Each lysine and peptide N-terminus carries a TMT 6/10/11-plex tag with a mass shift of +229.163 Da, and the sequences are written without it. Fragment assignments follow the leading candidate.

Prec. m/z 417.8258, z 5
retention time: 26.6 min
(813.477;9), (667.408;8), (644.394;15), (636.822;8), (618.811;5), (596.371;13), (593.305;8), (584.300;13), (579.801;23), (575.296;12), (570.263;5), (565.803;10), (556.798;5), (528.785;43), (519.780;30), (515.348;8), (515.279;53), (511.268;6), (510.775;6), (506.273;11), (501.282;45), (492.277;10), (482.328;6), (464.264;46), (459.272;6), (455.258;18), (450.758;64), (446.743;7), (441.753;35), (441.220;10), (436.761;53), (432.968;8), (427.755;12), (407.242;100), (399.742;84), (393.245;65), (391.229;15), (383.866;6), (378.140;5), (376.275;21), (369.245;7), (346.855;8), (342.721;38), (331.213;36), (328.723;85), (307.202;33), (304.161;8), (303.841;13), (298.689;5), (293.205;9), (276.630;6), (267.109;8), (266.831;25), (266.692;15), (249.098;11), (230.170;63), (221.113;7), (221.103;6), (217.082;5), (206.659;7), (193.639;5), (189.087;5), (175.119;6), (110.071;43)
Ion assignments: 110.071 immonium H; 189.087 internal ES-CO; 193.639 b1²⁺; 217.082 internal ES; 230.170 tag ion; 249.098 internal EH-H2O; 266.692 y2²⁺; 266.831 y4³⁺; 267.109 internal EH; 298.689 b3-NH3²⁺; 307.202 b3²⁺; 331.213 y3²⁺; 342.721 b4²⁺; 376.275 y1; 391.229 y4-NH3²⁺; 399.742 y4²⁺; 407.242 b5²⁺; 441.753 b6-H2O²⁺; 450.758 b6²⁺; 455.258 y5-H2O²⁺; 464.264 y5²⁺; 482.328 b2-NH3; 506.273 b7-H2O²⁺; 515.279 b7²⁺; 515.348 y2-NH3; 519.780 y6-H2O²⁺; 528.785 y6²⁺; 579.801 b8²⁺; 584.300 y7-H2O²⁺; 593.305 y7²⁺; 596.371 b3-NH3; 636.822 y8²⁺; 644.394 y3-NH3; 667.408 b4-NH3; 813.477 b5
Sequence: RLNAESEEEHERK (prob. 99%)
Modifications: only the fixed ones; Formula: C81[13C]8H147N25[15N]2O30; Calculated mass: 2084.1016 Da; Precursor mass error: -4.3 ppm; Protein match: Myomesin 2 (MYOM2, F7AS17); Stretches of unproven order: L2-N3

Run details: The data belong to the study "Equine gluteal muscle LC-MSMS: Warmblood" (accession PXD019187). The sample is from Equus caballus. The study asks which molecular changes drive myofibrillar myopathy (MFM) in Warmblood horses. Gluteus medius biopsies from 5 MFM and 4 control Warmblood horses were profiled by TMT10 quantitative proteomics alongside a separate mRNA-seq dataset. Sample details: strain: Warmblood; material: gluteus medius muscle; mixed groups: myofibrillar myopathy and control horses in one TMT10 set; extract: RIPA buffer protein extract, tryptic peptides. Proteins were subjected to digestion with trypsin. Spectra were acquired on Q Exactive HF.